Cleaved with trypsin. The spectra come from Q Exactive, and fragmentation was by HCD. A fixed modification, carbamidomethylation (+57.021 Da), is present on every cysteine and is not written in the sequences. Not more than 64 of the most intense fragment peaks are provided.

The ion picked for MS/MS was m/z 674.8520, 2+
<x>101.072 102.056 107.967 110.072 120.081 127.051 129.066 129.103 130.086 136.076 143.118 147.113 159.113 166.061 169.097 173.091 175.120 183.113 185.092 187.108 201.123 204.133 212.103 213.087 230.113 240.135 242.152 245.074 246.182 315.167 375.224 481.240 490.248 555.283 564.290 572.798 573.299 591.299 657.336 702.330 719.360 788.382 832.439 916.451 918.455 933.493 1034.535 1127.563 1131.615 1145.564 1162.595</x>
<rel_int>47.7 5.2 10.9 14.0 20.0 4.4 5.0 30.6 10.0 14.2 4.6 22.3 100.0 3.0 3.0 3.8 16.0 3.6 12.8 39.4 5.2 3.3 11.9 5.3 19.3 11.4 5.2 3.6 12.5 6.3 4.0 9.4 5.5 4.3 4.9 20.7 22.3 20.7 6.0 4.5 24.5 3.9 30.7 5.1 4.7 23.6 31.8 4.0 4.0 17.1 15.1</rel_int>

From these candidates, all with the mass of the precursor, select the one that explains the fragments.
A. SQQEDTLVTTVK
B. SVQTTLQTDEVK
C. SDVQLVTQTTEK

Choice B, SVQTTLQTDEVK.

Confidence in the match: near certain
Matched peaks:
101.072,imm. Q
102.056,imm. E
129.103,y1-H2O
130.086,y1-NH3
147.113,y1
159.113,a2
169.097,b2-H2O
187.108,b2
212.103,internal-QT-H2O
230.113,internal-QT
242.152,internal-LQ
246.182,y2
315.167,b3
375.224,y3
490.248,y4
572.798,y10-H2O(2+)
573.299,y10-H2O(2+) M+1
591.299,y5
702.330,y6-NH3
719.360,y6
832.439,y7
916.451,y8-NH3
933.493,y8
1034.535,y9
1145.564,y10-NH3
1162.595,y10